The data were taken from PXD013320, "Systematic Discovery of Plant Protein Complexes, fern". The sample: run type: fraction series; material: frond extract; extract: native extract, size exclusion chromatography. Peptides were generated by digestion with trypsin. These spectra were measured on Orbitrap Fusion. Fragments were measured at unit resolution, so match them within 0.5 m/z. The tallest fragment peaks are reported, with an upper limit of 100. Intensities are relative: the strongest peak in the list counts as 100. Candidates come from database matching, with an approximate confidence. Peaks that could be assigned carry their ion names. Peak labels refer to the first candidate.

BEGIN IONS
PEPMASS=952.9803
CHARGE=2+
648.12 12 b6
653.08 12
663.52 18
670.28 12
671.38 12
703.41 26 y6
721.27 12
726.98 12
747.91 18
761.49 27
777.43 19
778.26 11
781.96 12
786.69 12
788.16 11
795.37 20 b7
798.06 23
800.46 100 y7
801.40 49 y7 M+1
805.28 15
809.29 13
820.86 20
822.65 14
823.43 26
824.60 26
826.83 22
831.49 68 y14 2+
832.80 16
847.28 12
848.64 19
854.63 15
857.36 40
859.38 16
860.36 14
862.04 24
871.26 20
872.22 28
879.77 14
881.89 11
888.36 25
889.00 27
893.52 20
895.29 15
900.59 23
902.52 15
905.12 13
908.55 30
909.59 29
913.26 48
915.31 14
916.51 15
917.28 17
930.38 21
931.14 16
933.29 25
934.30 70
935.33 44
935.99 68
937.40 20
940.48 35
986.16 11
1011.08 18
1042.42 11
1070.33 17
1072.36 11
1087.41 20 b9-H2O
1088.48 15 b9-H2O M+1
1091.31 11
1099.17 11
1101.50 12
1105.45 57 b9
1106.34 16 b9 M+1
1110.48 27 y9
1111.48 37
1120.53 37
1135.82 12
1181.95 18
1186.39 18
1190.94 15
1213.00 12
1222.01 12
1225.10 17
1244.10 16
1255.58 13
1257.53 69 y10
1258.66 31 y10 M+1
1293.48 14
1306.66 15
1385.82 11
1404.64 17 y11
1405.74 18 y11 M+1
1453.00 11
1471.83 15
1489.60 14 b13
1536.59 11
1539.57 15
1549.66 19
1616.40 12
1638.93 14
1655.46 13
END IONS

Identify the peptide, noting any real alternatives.
1. DQIGSFFYFPSLSLQR: almost certain

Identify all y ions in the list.
y6, y7, y9, y10, y11 and y14.

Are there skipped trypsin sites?
Count: 0.

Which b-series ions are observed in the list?
b6, b7, b9 and b13.

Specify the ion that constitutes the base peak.
Peak m/z 800.46 -> y7: the last 7 residues (PSLSLQR), charge 1+.